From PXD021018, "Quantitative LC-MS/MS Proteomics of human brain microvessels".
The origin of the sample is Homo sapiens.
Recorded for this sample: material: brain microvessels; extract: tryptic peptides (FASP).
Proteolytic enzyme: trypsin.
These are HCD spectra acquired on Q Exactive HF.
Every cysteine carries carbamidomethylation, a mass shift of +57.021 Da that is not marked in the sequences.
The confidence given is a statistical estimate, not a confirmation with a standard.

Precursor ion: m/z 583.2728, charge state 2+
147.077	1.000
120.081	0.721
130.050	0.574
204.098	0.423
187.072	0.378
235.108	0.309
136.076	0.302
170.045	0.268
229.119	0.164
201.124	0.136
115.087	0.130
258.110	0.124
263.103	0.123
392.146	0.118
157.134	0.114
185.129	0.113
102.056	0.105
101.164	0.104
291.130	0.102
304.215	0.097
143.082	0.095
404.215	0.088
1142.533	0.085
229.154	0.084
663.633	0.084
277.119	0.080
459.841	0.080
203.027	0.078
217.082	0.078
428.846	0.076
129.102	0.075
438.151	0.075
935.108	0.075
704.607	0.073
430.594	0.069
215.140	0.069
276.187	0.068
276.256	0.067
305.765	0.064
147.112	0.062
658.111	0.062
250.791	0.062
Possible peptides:
- AADFEDLLSGQ (confidence 0.99)
Modifications: none; Calculated monoisotopic mass: 1164.5299 Da; Bond coverage: 6 of 10; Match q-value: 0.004; From protein: Auxilin (DNAJC6, O75061); Organism: Homo sapiens; Residues the ladder does not order: F4-L7
What each peak is: 102.056 is Imm-E, 115.087 is a2, 120.081 is Imm-F, 130.050 is y1-NH3, 143.082 is b2, 147.077 is y1, 187.072 is y2-NH3, 201.124 is int. LS, 204.098 is y2, 229.119 is int. DL, 235.108 is int. DF-CO, 258.110 is b3, 263.103 is int. DF, 277.119 is int. FE, 291.130 is y3, 392.146 is int. DFE, 404.215 is y4